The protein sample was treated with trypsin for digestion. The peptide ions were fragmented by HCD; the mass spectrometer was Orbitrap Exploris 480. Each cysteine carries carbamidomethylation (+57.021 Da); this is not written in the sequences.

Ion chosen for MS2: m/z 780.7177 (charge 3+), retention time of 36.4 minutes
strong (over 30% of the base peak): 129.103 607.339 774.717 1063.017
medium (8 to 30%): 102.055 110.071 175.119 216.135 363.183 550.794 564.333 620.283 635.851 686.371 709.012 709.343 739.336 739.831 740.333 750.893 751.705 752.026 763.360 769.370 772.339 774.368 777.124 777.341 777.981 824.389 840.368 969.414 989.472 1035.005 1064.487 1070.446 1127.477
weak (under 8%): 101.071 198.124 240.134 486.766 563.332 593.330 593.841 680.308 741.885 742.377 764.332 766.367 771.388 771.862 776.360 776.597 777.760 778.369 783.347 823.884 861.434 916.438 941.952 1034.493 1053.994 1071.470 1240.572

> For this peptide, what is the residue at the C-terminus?
That is arginine (R).

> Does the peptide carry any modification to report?
No modification to report.

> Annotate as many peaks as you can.
175.12 (y1 +R) | 363.18 (y3 +MG) | 620.28 (y5 +QE) | 783.35 (y6 +Y) | 840.37 (y7 +G) | 969.41 (y8 +E) | 1070.45 (y9 +T) | 1127.48 (y10 +G) | 1240.57 (y11 +L) | 941.95 (y16++) | 1034.49 (y18++ +GQ) | 1063.02 (y19++ +G) | 709.01 (y19+++) | 751.71 (y20+++ +K) | 216.14 (b2 +SK) | 486.77 (b9++) | 550.79 (b10++ +Q) | 607.34 (b11++ +L) | 635.85 (b12++ +G) | 686.37 (b13++ +T) | 750.89 (b14++ +E) | 989.47 (b18++) | 740.33 (y13-H2O++) | 1053.99 (y19-H2O++) | 198.12 (b2-H2O) | 741.89 (b14-H2O++) | 742.38 (b14-NH3++) | 916.44 (b17-NH3++) | 774.72 (precursor-H2O+++) | 101.07 (Imm-Q) | 102.06 (Imm-E) | 709.34 (y19+++ iso1)

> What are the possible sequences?
SKGGQTRKEQLGTEGYQEMGR
Posterior probability: 99%